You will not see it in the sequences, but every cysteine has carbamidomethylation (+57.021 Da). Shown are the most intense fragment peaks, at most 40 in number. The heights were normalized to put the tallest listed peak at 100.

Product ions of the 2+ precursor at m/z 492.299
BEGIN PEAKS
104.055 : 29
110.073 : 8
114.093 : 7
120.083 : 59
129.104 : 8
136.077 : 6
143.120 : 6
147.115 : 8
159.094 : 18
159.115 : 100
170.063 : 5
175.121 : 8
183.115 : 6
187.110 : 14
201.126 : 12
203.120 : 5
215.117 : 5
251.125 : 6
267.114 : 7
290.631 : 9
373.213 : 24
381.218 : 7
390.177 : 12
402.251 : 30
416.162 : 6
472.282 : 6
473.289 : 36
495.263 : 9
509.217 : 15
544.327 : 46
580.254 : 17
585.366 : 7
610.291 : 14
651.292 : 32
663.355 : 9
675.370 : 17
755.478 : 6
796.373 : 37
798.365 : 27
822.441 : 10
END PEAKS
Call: EVAVIVPEK
Probability: 90%
Other contenders: nothing close
Species: Carnobacterium maltaromaticum
Observed mass: 982.583 Da
Order not fixed by the main ion series: E1-V2, A3-V4, P7-E8
Assigned peaks:
BEGIN PEAKS
104.055 : 29 = ?
110.073 : 8 = ?
114.093 : 7 = ?
120.083 : 59 = ?
129.104 : 8 = y1-H2O
136.077 : 6 = ?
143.120 : 6 = ?
147.115 : 8 = y1
159.094 : 18 = ?
159.115 : 100 = ?
170.063 : 5 = ?
175.121 : 8 = ?
183.115 : 6 = ?
187.110 : 14 = ?
201.126 : 12 = a2
203.120 : 5 = ?
215.117 : 5 = ?
251.125 : 6 = ?
267.114 : 7 = ?
290.631 : 9 = ?
373.213 : 24 = y3
381.218 : 7 = b4-H2O
390.177 : 12 = ?
402.251 : 30 = ?
416.162 : 6 = ?
472.282 : 6 = y4
473.289 : 36 = ?
495.263 : 9 = ?
509.217 : 15 = ?
544.327 : 46 = ?
580.254 : 17 = ?
585.366 : 7 = y5
610.291 : 14 = ?
651.292 : 32 = ?
663.355 : 9 = ?
675.370 : 17 = ?
755.478 : 6 = y7
796.373 : 37 = ?
798.365 : 27 = ?
822.441 : 10 = ?
END PEAKS
Apparently also in the isolation window: HEQNAAFMAAGIGR, 3+, precursor 491.58. Ions: y1 175.121, b2 267.114, y4 402.251, y5 473.289, b4 509.217, y6 544.327, b5 580.254, b6 651.292, y7 675.370, b7 798.365, y8 822.441

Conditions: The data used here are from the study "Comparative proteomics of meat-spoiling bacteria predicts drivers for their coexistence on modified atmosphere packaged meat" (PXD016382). Experimental condition: material: bacterial cells; medium: meat simulation medium; time: exponential growth phase. Enzyme used for proteolysis: trypsin. Instrument: Q Exactive HF-X (fragmentation by HCD).